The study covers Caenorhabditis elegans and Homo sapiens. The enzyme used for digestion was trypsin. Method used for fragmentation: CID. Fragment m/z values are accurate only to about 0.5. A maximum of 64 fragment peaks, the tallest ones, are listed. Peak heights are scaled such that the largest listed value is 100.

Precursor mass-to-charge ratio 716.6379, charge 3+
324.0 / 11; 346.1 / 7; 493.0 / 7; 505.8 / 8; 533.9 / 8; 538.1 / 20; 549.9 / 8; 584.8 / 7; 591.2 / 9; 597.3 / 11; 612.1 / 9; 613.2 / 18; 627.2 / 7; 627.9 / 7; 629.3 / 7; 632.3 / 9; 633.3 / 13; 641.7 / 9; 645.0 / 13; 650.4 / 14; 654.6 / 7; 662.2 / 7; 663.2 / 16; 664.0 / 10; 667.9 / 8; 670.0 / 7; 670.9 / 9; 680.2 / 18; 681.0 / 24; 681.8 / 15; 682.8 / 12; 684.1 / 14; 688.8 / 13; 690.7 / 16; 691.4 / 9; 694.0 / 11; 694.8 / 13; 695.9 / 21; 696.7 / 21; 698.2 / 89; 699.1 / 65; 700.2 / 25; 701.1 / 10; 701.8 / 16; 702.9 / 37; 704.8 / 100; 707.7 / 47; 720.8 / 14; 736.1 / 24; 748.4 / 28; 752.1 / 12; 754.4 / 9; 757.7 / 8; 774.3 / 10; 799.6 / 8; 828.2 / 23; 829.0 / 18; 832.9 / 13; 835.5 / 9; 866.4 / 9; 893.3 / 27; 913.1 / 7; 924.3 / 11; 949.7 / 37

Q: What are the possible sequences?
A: C[Methylthio]TLEFQVITGGHYDVDC[Methylthio]R - very strong

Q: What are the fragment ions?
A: 324.0 y2, 346.1 b3-H2O, 493.0 b4, 538.1 y4, 584.8 y10²⁺, 748.4 b13²⁺, 913.1 b16²⁺, 949.7 y16²⁺

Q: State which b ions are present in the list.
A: b4, b13 and b16.

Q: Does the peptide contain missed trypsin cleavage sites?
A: None were missed.

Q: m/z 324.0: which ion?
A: The peak at m/z 324.0 is assigned to y2, which represents the last 2 residues (CR), charge 1+.